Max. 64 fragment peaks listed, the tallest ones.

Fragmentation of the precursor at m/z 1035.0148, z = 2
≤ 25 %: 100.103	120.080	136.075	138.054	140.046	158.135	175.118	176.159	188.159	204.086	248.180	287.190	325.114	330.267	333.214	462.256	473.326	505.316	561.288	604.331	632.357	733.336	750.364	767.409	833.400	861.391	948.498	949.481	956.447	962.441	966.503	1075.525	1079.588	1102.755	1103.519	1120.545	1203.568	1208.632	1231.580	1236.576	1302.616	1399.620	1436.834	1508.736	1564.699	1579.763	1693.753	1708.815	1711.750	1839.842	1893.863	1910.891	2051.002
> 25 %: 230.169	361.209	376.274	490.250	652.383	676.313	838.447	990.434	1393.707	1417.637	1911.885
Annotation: 230.169 is whole tag; 676.313 is b4; 652.383 is y3; 376.274 is y1; 990.434 is b7; 490.250 is b2; 1393.707 is y10; 1417.637 is b11; 361.209 is b1; 838.447 is y5; 767.409 is y4; 1231.580 is b9; 861.391 is b6; 1079.588 is y7; 1103.519 is b8; 561.288 is b3; 333.214 is a1; 505.316 is y2; 966.503 is y6; 962.441 is a7; 462.256 is a2; 733.336 is b5; 1693.753 is b13; 1302.616 is b10; 1208.632 is y8; 1508.736 is y11; 833.400 is a6; 1579.763 is y12; 1708.815 is y13; 1564.699 is b12; 949.481 is y6-NH3; 120.080 is immonium F; 1399.620 is b11-H2O; 1075.525 is a8; 948.498 is y6-H2O
Candidate sequences:
1. (+229.16)-MEADGQELQADFEK(+229.16) 99%
Calculated mass: 2068.0189 Da
Intensity explained: 78%
Bond coverage: 13 of 13
From protein: Uncharacterized protein (NEMVEDRAFT_v1g167968, A7S9D2)
Stretches of unproven order: none

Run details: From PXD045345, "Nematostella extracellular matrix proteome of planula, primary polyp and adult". This sample is of Nematostella vectensis origin. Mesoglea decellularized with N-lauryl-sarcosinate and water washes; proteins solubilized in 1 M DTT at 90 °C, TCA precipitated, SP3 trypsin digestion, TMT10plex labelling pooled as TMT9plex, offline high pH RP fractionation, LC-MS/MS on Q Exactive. Conditions of this sample: material: decellularized mesoglea (extracellular matrix). Digestion of the proteins employed trypsin. The instrument in this experiment was Q Exactive.